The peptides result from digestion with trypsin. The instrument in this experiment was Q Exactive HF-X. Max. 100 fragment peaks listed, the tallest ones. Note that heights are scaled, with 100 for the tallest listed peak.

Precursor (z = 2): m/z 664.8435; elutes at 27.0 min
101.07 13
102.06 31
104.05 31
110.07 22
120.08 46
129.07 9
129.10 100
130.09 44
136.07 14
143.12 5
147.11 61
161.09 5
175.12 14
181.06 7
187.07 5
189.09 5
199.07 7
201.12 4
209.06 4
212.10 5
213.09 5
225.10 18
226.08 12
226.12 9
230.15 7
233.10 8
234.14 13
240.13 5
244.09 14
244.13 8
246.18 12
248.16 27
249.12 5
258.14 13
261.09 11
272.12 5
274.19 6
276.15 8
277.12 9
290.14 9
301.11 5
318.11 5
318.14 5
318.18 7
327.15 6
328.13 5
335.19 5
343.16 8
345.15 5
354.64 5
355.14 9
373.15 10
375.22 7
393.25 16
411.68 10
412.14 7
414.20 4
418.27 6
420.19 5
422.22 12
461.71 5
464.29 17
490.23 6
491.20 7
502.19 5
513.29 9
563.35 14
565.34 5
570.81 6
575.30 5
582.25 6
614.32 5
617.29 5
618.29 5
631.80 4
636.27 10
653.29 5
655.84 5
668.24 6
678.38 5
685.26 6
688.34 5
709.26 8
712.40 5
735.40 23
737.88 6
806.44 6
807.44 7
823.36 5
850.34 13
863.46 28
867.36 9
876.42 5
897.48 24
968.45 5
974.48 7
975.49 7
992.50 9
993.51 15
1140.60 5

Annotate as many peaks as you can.
* 147.11 = y1
* 248.16 = y2
* 418.27 = y4
* 565.34 = y5
* 712.40 = y6
* 897.48 = y8
* 513.29 = y9++
* 1140.60 = y10
* 570.81 = y10++
* 614.32 = y11++
* 189.09 = b2
* 617.29 = b6
* 968.45 = b9
* 129.10 = y1-H2O
* 130.09 = y1-NH3
* 230.15 = y2-H2O
* 414.20 = b4-H2O
* 161.09 = a2
* 655.84 = precursor-H2O++
* 318.18 = internal FGI
* 101.07 = immonium Q
* 120.08 = immonium F

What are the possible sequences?
1. TSDKGQFFGITK: 99%

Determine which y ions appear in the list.
y1, y2, y4, y5, y6, y8, y9, y10 and y11.

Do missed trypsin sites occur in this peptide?
Missed cleavages: 1; C-terminal to K4.